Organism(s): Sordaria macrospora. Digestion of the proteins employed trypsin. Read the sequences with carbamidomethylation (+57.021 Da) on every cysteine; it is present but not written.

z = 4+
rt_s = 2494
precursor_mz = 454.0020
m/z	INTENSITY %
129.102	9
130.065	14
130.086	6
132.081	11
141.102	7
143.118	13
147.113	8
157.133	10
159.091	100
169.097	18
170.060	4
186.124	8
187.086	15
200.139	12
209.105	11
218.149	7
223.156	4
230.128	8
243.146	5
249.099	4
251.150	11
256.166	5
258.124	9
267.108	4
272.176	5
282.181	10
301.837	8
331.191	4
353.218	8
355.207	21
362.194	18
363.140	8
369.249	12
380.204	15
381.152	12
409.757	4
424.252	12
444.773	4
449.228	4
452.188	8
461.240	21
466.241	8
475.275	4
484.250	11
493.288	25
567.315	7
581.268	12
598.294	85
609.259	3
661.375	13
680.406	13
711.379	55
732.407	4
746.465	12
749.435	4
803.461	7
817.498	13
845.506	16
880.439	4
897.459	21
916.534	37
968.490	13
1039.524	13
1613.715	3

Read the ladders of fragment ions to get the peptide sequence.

For precursor m/z 454.0020 and charge 4+: neutral mass 1811.979 Da.

From a start of water plus a proton (19.018), the y ions read from the C-terminal end:
y1 147.113: +128.095 = K
y2 218.149: +71.036 = A
y3 355.207: +137.058 = H
y4 484.250: +129.043 = E
y5 598.294: +114.044 = N
y6 711.379: +113.085 = L/I
y7 897.459: +186.080 = W
y8 968.490: +71.031 = A
y9 1039.524: +71.034 = A
Intact peptide (MH+) less the final y ion: 773.46 = unidentified residues

The b-ion series, read from the N-terminus, with a start of 1.007 (one proton):
b2 243.146: +242.139 = possibly E + L/I, or K + N (order not shown)
b3 380.204: +137.058 = H
b4 493.288: +113.084 = L/I
b6 661.375: +168.087 = possibly A + P (order not shown)
b8 845.506: +184.131 = possibly A + L/I (order not shown)
b9 916.534: +71.028 = A

b 661.375 plus y 1039.524 differs from the neutral mass plus two protons by 113.09 = L/I

Combined: [242.139]HL[168.087]LAAWLNEHAK. These steps give only the mass of each gap. L = Leu or Ile.

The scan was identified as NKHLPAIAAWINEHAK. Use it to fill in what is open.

Gap 242.139 -> NK (242.138)
Gap 168.087 -> PA (168.090)
Calculated mass 1811.979 Da; observed 1811.979 Da.

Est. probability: 0.99
Marked peaks:
129.102,y1-H2O
130.086,y1-NH3
141.102,PA-CO internal
147.113,y1
159.091,Imm-W
169.097,PA internal
200.139,y2-H2O
209.105,HA internal
218.149,y2
223.156,HL-CO internal
230.128,AW-CO internal
243.146,b2
249.099,EH-H2O internal
251.150,HL internal
256.166,AIA internal
258.124,AW internal
267.108,EH internal
282.181,LPA internal
331.191,b6++
353.218,PAIA internal
355.207,y3
362.194,b3-H2O
363.140,NEH-H2O internal
380.204,b3
381.152,NEH internal
424.252,PAIAA internal
449.228,y7++
452.188,NEHA internal
466.241,y4-H2O
475.275,b4-H2O
484.250,y4
493.288,b4
581.268,y5-NH3
598.294,y5
661.375,b6
711.379,y6
817.498,a8
845.506,b8
880.439,y7-NH3
897.459,y7
916.534,b9
968.490,y8
1039.524,y9